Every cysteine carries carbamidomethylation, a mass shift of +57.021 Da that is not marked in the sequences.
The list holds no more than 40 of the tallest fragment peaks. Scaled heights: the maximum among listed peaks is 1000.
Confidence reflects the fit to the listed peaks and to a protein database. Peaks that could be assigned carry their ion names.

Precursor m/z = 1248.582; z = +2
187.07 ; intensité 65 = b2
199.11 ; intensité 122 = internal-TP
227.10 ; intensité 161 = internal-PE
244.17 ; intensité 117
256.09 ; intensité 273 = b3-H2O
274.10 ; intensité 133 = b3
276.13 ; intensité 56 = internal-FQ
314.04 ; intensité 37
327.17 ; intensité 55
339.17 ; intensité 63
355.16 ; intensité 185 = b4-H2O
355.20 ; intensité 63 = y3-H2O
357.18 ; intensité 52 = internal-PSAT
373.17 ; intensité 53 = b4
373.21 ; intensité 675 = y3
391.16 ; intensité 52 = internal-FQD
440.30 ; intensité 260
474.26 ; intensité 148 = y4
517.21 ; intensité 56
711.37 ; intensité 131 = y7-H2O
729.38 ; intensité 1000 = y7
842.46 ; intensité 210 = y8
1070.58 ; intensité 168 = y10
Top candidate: DASVFQDESNM[Oxidation]SVLDIPSATPEK
Est. probability: 90%
Other candidates: none close
Modified residues: oxidation on M11
Chemical formula: C105H166N26O42S
Matched intensity: 86%
Bond coverage: 8 of 22
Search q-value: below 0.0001
Protein match: Transcription initiation factor TFIID subunit 1 (TAF1, P21675)
Residues: 1682-1704
Organism: Homo sapiens
Neutral mass: 2495.149 Da
Order not shown by the fragments: D1-A2, F5-V13, L14-D15, P17-A19, P21-K23

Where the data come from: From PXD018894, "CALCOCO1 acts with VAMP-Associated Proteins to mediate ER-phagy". Species sampled: Homo sapiens. Experimental condition: strain: Flp-In T-REx HEK293; material: cell lysate; genotype: stable expression of EGFP-CALCOCO1; treatment: bait: EGFP-CALCOCO1; extract: GFP immunoprecipitate. The digesting enzyme was trypsin. The mass spectrometer used was Q Exactive, with HCD as the fragmentation method.